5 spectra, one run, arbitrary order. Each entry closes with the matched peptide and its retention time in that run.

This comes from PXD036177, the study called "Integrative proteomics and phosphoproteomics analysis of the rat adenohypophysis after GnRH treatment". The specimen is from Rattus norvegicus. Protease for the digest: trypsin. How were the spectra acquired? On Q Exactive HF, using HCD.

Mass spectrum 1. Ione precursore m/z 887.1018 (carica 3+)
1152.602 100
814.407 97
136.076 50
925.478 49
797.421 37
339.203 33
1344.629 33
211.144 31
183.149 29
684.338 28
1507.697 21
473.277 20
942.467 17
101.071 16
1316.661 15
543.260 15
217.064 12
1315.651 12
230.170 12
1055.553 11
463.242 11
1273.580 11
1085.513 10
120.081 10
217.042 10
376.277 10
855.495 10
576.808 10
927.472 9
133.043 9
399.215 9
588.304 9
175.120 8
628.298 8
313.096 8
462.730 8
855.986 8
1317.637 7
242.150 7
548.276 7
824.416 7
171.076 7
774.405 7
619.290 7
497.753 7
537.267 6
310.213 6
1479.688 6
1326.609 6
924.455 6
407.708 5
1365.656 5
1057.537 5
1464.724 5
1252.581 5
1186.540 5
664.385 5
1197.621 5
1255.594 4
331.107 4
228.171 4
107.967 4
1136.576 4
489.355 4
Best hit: [TMT6plex]-FC[Carbamidomethyl]FLQC[Carbamidomethyl]TSAYPLQPEDANLR [almost certain]
Fragment ions: 1152.602 [y10], 814.407 [y7], 136.076 [Y immonium], 925.478 [b5], 797.421 [b4], 339.203 [int(PLQ)], 1344.629 [b9], 211.144 [int(PL)], 183.149 [int(PL-CO)], 684.338 [b3], 1507.697 [b10], 473.277 [y4], 942.467 [y8], 101.071 [Q immonium], 1316.661 [y11 isotope], 1315.651 [y11], 230.170 [intact tag], 1055.553 [y9], 1273.580 [b8], 1085.513 [b6], 120.081 [F immonium], 576.808 [y10^2+], 133.043 [C(cam) immonium], 588.304 [y5], 175.120 [y1], 462.730 [y8-H2O^2+], 242.150 [int(LQ)], 537.267 [b2], 1479.688 [a10], 1326.609 [b9-H2O], 924.455 [y8-H2O], 407.708 [y7^2+], 1186.540 [b7], 1255.594 [b8-H2O]
Elution time: 49.0 minutes

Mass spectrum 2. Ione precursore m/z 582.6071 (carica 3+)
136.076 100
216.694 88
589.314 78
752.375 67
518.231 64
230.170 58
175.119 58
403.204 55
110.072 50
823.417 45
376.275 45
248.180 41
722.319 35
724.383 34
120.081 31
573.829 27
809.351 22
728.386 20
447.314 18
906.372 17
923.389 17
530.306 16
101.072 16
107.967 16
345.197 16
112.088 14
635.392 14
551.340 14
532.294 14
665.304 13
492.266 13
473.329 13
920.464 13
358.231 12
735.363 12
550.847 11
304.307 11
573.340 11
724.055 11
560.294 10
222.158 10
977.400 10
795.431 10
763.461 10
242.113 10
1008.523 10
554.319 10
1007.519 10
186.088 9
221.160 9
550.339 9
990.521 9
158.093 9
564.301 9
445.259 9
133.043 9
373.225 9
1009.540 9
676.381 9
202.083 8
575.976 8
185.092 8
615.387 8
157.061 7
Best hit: [TMT6plex]-QSSGYANSGFN[Deamidated]NNR [highly likely]; alternatively [TMT6plex]-QSSGYANSGFNNN[Deamidated]R [less likely]
Fragment ions for the leading candidate: 136.076 [Y immonium], 589.314 [b4], 752.375 [b5], 518.231 [y4], 230.170 [intact tag], 175.119 [y1], 403.204 [y3], 823.417 [b6], 722.319 [y6], 724.383 [a5], 120.081 [F immonium], 809.351 [y7], 906.372 [y8-NH3], 923.389 [y8], 101.072 [Q immonium], 112.088 [R-NH3 immonium], 532.294 [b3], 665.304 [y5], 358.231 [b1], 735.363 [b5-NH3], 977.400 [y9-NH3], 186.088 [int(AN)], 158.093 [y1-NH3], 445.259 [b2], 202.083 [int(NS)]
Elution time: 17.5 minutes

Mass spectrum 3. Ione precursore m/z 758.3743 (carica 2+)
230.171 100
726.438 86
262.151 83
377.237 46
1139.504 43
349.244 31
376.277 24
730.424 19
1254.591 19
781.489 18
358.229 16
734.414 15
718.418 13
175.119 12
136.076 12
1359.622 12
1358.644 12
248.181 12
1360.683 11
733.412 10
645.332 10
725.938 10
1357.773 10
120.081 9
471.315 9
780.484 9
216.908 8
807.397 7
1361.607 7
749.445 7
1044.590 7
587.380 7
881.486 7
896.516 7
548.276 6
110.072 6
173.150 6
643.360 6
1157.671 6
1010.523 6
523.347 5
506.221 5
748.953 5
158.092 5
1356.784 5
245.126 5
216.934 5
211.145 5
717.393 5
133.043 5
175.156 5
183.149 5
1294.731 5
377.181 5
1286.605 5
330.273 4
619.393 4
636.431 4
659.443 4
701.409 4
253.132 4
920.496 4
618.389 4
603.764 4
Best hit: [TMT6plex]-FPLMYEEN[Deamidated]SR [almost certain]
Fragment ions: 230.171 [intact tag], 262.151 [y2], 377.237 [b1], 1139.504 [y9], 349.244 [a1], 1254.591 [b8], 718.418 [b4], 175.119 [y1], 136.076 [Y immonium], 120.081 [F immonium], 587.380 [b3], 881.486 [b5], 1010.523 [b6], 506.221 [y4], 158.092 [y1-NH3], 245.126 [y2-NH3], 377.181 [y3]
Elution time: 45.4 minutes

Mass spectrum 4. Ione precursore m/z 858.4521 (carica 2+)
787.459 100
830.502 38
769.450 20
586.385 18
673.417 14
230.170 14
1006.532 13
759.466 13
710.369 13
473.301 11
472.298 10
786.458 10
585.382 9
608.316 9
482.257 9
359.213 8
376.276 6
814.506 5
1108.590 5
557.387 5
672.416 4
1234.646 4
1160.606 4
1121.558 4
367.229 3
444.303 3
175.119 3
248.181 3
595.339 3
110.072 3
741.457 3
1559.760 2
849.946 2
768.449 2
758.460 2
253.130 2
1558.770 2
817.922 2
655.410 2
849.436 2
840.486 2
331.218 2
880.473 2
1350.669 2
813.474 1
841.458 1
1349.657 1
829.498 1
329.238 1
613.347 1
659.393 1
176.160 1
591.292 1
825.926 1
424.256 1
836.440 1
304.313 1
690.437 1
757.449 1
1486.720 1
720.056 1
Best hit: [TMT6plex]-HDLN[Deamidated]GLIDQAFSR [almost certain]
Fragment ions: 230.170 [intact tag], 1006.532 [y9], 710.369 [b4], 608.316 [y5], 482.257 [b2], 1108.590 [b8], 1234.646 [y11], 1121.558 [y10], 367.229 [b1], 175.119 [y1], 595.339 [b3], 110.072 [H immonium], 849.436 [p-H2O^2+], 880.473 [b6], 591.292 [y5-NH3]
Elution time: 40.9 minutes

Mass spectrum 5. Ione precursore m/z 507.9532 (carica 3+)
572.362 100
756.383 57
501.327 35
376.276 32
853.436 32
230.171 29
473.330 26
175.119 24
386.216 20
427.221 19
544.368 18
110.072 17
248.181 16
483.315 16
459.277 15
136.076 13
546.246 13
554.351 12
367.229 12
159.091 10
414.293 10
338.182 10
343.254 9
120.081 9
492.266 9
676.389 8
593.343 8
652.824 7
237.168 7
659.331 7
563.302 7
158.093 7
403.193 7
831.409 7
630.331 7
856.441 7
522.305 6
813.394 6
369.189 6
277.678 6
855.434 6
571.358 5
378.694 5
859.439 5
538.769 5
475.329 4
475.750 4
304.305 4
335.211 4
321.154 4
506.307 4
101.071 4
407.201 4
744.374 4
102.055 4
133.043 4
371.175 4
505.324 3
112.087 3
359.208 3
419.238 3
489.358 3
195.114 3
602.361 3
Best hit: [TMT6plex]-LASAPPPLC[Carbamidomethyl]PGGR [almost certain]
Fragment ions: 572.362 [b4], 756.383 [y7], 501.327 [b3], 853.436 [y8], 230.171 [intact tag], 473.330 [a3], 175.119 [y1], 386.216 [y4], 427.221 [y8^2+], 544.368 [a4], 483.315 [b3-H2O], 546.246 [y5], 554.351 [b4-H2O], 414.293 [b2], 343.254 [b1], 659.331 [y6], 158.093 [y1-NH3], 369.189 [y4-NH3], 378.694 [y7^2+], 475.750 [y9^2+], 133.043 [C(cam) immonium], 371.175 [int(PLC[Carbamidomethyl])], 112.087 [R-NH3 immonium], 195.114 [int(PP)]
Elution time: 34.5 minutes